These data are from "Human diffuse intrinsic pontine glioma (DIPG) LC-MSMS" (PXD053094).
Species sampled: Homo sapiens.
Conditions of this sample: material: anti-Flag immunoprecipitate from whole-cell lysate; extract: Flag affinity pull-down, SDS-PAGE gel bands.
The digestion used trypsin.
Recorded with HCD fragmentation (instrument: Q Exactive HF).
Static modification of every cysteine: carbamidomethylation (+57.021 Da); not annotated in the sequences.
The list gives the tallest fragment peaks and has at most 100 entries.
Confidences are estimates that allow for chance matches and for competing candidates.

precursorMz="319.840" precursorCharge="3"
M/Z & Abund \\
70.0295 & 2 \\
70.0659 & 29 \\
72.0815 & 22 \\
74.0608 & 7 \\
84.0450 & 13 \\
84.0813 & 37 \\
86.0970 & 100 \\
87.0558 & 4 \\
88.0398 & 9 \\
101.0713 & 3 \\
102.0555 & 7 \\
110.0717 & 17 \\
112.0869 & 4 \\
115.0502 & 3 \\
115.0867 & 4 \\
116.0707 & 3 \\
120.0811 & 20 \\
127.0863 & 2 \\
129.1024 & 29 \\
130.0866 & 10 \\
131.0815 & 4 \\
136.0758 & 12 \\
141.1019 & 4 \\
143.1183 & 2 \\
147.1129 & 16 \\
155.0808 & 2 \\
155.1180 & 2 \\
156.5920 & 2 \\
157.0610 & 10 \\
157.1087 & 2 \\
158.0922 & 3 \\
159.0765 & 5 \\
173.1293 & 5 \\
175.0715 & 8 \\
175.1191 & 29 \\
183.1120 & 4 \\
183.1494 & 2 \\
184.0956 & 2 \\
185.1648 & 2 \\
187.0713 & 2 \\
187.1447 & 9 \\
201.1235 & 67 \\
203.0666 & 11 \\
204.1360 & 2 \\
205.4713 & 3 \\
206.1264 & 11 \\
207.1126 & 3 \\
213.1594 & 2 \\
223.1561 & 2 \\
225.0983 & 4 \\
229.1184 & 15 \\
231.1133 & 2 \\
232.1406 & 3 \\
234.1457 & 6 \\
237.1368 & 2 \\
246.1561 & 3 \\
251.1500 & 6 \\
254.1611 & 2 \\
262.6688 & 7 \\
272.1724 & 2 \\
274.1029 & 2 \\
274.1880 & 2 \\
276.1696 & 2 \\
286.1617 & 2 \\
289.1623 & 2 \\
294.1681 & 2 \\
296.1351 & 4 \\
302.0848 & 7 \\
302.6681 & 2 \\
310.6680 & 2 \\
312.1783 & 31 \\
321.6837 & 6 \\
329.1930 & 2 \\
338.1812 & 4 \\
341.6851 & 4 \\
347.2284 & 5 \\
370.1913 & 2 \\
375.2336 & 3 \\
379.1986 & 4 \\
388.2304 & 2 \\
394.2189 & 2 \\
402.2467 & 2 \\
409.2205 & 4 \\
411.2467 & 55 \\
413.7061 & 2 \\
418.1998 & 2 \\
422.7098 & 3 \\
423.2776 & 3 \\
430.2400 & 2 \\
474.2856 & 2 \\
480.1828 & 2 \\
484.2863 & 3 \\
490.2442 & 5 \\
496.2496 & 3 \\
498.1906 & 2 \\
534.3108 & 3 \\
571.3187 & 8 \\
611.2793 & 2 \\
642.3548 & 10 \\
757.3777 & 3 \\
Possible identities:
1) LSDASHLSK (almost certain)
Modifications: none
Formula: C40H68N12O15
Monoisotopic mass: 956.4927 Da
Share of listed intensity explained: 46%
Taxon: Homo sapiens
Precursor neutral mass: 956.498 Da
Annotated peaks:
74.0608,y1²⁺
84.0813,Imm-K-NH3
86.0970,Imm-L/I
88.0398,Imm-D
110.0717,Imm-H
129.1024,y1-H2O
130.0866,y1-NH3
147.1129,y1
173.1293,a2
183.1120,b2-H2O
201.1235,b2
234.1457,y2
274.1029,internal-SDA
286.1617,y5²⁺
296.1351,internal-ASH
321.6837,y6²⁺
338.1812,internal-SHL
347.2284,y3
370.1913,y7-H2O²⁺
379.1986,y7²⁺
409.2205,internal-ASHL
413.7061,y8-H2O²⁺
422.7098,y8²⁺
484.2863,y4
571.3187,y5
611.2793,b6
642.3548,y6
757.3777,y7